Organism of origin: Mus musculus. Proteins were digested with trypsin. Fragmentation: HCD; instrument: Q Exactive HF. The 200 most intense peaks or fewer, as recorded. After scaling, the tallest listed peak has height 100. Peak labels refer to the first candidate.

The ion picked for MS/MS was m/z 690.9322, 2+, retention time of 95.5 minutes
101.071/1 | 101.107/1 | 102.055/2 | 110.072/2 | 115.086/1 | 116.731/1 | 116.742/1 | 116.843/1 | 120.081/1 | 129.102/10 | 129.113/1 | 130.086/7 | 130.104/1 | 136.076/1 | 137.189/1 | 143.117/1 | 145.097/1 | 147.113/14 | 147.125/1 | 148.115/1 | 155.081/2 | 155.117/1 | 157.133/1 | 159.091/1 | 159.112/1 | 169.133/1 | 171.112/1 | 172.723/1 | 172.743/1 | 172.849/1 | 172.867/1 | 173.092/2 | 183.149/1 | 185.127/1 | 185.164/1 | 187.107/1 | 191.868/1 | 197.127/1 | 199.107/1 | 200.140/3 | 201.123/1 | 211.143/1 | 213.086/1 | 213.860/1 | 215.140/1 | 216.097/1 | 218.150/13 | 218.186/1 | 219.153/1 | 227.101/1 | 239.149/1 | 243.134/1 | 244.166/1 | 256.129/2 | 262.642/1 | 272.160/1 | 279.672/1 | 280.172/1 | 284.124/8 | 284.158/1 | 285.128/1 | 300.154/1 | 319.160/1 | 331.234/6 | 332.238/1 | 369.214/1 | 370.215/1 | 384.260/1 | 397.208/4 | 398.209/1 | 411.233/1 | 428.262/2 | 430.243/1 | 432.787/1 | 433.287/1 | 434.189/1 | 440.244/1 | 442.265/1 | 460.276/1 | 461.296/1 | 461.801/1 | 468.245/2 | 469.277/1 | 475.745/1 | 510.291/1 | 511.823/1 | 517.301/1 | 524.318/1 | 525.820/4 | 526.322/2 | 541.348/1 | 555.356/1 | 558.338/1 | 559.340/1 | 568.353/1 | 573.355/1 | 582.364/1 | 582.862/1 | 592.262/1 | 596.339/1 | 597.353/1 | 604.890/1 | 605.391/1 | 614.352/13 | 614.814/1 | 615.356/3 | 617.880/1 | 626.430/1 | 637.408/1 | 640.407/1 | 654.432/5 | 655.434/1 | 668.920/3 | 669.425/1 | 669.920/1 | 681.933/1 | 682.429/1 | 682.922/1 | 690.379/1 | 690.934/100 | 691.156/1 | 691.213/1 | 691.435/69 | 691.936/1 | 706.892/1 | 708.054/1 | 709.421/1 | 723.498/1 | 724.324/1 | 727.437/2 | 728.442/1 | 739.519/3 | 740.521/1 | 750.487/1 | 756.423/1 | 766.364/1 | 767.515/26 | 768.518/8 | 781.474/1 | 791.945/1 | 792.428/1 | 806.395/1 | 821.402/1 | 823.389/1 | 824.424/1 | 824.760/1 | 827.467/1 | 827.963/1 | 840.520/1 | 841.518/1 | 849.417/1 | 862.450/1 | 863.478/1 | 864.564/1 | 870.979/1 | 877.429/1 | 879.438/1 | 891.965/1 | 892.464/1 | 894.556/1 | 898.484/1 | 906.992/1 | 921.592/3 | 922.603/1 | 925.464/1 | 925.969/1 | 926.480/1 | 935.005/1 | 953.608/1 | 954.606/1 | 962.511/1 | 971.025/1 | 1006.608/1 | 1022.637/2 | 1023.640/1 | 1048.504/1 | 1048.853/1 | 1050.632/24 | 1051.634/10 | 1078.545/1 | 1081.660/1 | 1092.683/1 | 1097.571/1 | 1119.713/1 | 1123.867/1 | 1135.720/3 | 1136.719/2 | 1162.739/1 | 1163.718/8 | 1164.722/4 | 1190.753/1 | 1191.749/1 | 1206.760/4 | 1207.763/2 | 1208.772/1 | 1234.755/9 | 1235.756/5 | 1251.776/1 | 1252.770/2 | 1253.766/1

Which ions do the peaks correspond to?
y1+ (147.113), y2+ (218.150), y3+ (331.234), y4+ (460.276), y5+ (517.301), y6+ (614.352), y7+ (727.437), y8+ (840.520), y9+ (953.608), y10++ (555.356), y11++ (604.890), y12++ (640.407), b2+ (173.092), b3+ (272.160), b4+ (428.262), b5+ (541.348), b6+ (654.432), b7+ (767.515), b7++ (384.260), b8+ (864.564), b8++ (432.787), b9+ (921.592), b9++ (461.296), b10+ (1050.632), b10++ (525.820), b11+ (1163.718), b11++ (582.364), b12+ (1234.755), b12++ (617.880), y1-H2O+ (129.102), y1-NH3+ (130.086), y2-H2O+ (200.140), y2-NH3+ (201.123), y4-H2O+ (442.265), y6-H2O+ (596.339), y7-H2O+ (709.421), y10-NH3+ (1092.683), y11-NH3+ (1191.749), b2-H2O+ (155.081), b4-NH3+ (411.233), b5-NH3+ (524.318), b6-NH3+ (637.408), b7-NH3+ (750.487), b11-H2O++ (573.355), a2+ (145.097), a3+ (244.166), a7+ (739.519), a10+ (1022.637), a11+ (1135.720), a12+ (1206.760), parent-H2O++ (681.933), parent++ (690.934), internal-AV-CO (143.117), internal-LA-CO (157.133), internal-AV (171.112), internal-LP-CO (183.149), internal-LA (185.127), internal-LP (211.143), internal-EL-CO (215.140), internal-EL (243.134), internal-PGE (284.124), internal-GEL (300.154), internal-LPGE (397.208), internal-PGELA (468.245), imm(K) (101.107), imm(E) (102.055), imm(R) (129.113), y1-H2O+ M+1 (130.104), y1+ M+1 (148.115), y2+ M+1 (219.153), internal-PGE M+1 (285.128), y3+ M+1 (332.238), internal-LPGE M+1 (398.209), b8++ M+1 (433.287), b9++ M+1 (461.801), b10++ M+1 (526.322), b11++ M+1 (582.862), y11++ M+1 (605.391), y6+ M+1 (615.356), b6+ M+1 (655.434), parent-H2O++ M+1 (682.429), parent++ M+1 (691.435), parent++ M+2 (691.936), y7+ M+1 (728.442), a7+ M+1 (740.521), b7+ M+1 (768.518), y8+ M+1 (841.518), b9+ M+1 (922.603), y9+ M+1 (954.606), a10+ M+1 (1023.640), b10+ M+1 (1051.634), a11+ M+1 (1136.719), b11+ M+1 (1164.722), a12+ M+1 (1207.763), a12+ M+2 (1208.772), b12+ M+1 (1235.756)

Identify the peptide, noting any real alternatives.
* TAVRLLLPGELAK (prob. 99%)